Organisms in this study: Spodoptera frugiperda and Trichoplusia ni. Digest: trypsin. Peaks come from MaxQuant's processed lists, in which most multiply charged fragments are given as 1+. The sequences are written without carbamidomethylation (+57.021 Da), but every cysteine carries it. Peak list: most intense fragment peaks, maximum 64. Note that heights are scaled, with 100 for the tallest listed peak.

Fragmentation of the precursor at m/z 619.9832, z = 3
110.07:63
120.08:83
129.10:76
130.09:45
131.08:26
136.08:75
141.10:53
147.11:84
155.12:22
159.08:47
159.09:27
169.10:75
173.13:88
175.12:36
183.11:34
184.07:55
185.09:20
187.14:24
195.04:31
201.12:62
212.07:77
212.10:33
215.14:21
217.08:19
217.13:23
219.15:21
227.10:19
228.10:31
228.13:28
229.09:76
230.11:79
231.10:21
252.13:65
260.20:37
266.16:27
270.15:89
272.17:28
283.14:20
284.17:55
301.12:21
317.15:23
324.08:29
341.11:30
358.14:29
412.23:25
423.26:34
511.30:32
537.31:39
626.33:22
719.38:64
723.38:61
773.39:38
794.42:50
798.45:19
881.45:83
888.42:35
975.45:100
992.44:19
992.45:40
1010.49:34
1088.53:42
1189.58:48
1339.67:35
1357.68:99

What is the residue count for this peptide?
Peptide length = 18 residues.

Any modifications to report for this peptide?
No, none to report.

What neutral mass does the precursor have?
Subtract 1.00728 from the m/z and multiply the result by 3: 1856.928 Da.

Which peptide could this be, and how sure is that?
LSSAAAPATLSDFDVQHK, 99%

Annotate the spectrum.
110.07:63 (imm. H)
120.08:83 (imm. F)
129.10:76 (y1-H2O)
130.09:45 (y1-NH3)
131.08:26 (n/a)
136.08:75 (n/a)
141.10:53 (n/a)
147.11:84 (y1)
155.12:22 (n/a)
159.08:47 (n/a)
159.09:27 (n/a)
169.10:75 (n/a)
173.13:88 (a2)
175.12:36 (n/a)
183.11:34 (b2-H2O)
184.07:55 (n/a)
185.09:20 (n/a)
187.14:24 (n/a)
195.04:31 (n/a)
201.12:62 (b2)
212.07:77 (n/a)
212.10:33 (internal-SAA-H2O)
215.14:21 (n/a)
217.08:19 (n/a)
217.13:23 (n/a)
219.15:21 (n/a)
227.10:19 (n/a)
228.10:31 (n/a)
228.13:28 (n/a)
229.09:76 (n/a)
230.11:79 (internal-SAA)
231.10:21 (n/a)
252.13:65 (n/a)
260.20:37 (n/a)
266.16:27 (y2-H2O)
270.15:89 (b3-H2O)
272.17:28 (n/a)
283.14:20 (n/a)
284.17:55 (y2)
301.12:21 (n/a)
317.15:23 (internal-SSAA)
324.08:29 (n/a)
341.11:30 (n/a)
358.14:29 (n/a)
412.23:25 (y3)
423.26:34 (n/a)
511.30:32 (y4)
537.31:39 (n/a)
626.33:22 (y5)
719.38:64 (n/a)
723.38:61 (n/a)
773.39:38 (y6)
794.42:50 (n/a)
798.45:19 (n/a)
881.45:83 (n/a)
888.42:35 (y7)
975.45:100 (y8)
992.44:19 (n/a)
992.45:40 (n/a)
1010.49:34 (n/a)
1088.53:42 (y9)
1189.58:48 (y10)
1339.67:35 (y12-H2O)
1357.68:99 (y12)

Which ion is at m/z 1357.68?
m/z: 1357.68 | Ion: y12 | Description: the last 12 residues (PATLSDFDVQHK), charge 1+

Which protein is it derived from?
Isocitrate dehydrogenase [NAD] subunit gamma, mitochondrial (LOC118280357, A0A9R0DJ47, Spodoptera frugiperda), residues 21 to 38; the same sequence is also encoded elsewhere (other genes: 1).